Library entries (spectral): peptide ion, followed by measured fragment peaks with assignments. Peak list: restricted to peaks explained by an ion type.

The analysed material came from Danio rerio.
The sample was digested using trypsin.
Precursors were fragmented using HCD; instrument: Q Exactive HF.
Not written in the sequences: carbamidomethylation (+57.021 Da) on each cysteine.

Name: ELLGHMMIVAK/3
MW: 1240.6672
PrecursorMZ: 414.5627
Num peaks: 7
147.113 35 y1
215.138 38 a2
218.150 39 y2
317.218 55 y3
443.735 100 y8(2+)
500.280 34 y9(2+)
692.390 63 y6
P(correct): 99%

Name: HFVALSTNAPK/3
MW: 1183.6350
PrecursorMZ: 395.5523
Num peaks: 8
147.113 59 y1
244.166 52 y2
257.140 20 a2
285.134 25 b2
315.205 53 y3
366.190 25 b3-H2O
455.240 100 b4
617.331 46 y6
P(correct): 99%